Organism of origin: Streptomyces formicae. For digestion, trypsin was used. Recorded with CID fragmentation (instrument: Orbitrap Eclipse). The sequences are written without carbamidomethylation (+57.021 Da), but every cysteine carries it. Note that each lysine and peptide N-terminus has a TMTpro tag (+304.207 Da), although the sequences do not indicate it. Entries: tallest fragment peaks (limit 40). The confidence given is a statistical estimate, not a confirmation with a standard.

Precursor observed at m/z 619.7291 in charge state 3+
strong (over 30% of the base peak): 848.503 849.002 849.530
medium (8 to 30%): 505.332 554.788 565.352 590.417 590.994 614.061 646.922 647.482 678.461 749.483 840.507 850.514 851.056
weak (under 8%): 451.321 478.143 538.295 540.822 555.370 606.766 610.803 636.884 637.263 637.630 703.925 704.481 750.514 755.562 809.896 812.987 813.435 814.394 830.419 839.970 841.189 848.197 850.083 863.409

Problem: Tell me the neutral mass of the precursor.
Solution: Neutral mass = 3 × (m/z − 1.00728) = 1856.165 Da.

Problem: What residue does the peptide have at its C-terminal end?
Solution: Lysine, i.e. K.

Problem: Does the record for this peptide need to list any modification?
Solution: Modifications to report: none.

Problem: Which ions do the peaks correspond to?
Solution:
451.321: y1
565.352: y2
678.461: y3
749.483: y4
505.332: b4^2
646.922: b7^2
703.925: b8^2
614.061: precursor-NH3^3

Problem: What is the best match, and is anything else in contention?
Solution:
1) SKGQVALNK	0.99

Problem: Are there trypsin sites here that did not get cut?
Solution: Yes; the enzyme missed 1, after K2.

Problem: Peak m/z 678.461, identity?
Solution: At m/z 678.461 the ion is y3, which denotes the last 3 residues (LNK), charge 1+.